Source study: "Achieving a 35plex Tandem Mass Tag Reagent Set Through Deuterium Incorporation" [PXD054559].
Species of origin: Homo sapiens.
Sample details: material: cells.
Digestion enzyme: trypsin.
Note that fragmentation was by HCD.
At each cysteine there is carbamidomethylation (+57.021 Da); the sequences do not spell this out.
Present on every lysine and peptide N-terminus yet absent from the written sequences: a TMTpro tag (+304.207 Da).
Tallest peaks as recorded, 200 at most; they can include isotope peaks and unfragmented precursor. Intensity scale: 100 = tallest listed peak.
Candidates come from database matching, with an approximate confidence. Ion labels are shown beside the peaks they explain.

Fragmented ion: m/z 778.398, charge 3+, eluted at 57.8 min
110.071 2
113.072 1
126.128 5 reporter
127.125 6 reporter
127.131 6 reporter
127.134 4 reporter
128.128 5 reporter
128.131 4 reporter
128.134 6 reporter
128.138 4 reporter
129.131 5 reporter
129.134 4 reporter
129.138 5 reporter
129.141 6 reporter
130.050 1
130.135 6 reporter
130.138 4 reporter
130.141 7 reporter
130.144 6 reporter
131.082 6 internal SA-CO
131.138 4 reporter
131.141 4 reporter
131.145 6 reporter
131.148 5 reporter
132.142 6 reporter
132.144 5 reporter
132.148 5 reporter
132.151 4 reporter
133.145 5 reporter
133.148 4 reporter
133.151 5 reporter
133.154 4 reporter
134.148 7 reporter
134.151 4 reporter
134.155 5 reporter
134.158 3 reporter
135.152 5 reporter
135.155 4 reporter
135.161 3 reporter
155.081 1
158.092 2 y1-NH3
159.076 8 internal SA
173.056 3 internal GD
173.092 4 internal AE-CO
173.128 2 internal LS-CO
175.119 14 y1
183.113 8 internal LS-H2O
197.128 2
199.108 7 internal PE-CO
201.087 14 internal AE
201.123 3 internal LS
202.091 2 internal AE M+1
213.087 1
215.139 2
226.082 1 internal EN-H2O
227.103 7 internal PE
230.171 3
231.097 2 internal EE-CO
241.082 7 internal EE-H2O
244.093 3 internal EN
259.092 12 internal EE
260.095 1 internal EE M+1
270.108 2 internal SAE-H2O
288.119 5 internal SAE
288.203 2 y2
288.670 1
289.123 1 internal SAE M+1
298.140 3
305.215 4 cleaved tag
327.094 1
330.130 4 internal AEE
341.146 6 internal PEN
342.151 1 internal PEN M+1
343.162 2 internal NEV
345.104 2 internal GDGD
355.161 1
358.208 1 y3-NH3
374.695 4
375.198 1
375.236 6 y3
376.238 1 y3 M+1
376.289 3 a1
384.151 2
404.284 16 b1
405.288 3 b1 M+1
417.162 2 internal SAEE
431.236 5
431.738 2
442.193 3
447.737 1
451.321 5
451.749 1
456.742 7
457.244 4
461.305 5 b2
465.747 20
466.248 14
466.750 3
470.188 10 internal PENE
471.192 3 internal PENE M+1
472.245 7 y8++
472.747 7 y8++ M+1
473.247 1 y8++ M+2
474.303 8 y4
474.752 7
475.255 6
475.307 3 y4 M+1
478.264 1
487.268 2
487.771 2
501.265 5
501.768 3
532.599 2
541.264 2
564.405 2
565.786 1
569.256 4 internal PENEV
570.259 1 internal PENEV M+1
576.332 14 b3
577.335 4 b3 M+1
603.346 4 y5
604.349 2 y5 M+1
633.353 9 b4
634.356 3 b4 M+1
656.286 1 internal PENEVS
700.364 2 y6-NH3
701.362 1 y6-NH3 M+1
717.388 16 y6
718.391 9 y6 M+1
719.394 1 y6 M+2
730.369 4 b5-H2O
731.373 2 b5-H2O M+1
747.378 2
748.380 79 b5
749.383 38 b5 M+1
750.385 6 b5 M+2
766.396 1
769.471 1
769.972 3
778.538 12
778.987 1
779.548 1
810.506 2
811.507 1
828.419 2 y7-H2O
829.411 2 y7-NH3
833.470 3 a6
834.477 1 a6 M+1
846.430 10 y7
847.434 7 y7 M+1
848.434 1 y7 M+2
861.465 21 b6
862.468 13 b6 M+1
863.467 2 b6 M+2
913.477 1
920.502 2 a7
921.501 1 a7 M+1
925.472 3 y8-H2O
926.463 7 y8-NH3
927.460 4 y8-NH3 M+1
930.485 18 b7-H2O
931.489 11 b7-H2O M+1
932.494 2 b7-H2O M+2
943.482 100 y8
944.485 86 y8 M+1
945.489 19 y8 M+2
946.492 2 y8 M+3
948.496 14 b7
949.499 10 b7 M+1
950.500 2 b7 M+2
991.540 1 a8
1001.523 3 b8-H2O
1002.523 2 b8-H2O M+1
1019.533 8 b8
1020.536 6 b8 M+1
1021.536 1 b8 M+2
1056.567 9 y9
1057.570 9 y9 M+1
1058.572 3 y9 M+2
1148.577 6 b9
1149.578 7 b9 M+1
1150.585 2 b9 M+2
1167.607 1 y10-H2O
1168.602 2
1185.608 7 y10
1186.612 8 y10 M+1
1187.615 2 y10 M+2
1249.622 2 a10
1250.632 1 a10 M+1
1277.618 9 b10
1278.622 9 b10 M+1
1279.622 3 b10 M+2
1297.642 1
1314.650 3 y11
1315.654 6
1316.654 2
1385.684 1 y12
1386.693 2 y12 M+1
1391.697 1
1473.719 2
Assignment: VGDGDLSAEEIPENEVSLR
Confidence: 99%
Other candidates: -
Monoisotopic mass: 2332.1719 Da; Matched intensity: 86%; Bond coverage: 18 of 18; Protein: Ribosomal RNA processing protein 1 homolog B (RRP1B, Q14684); Organism: Homo sapiens; Neutral mass: 2332.172 Da; Order not fixed by the main ion series: none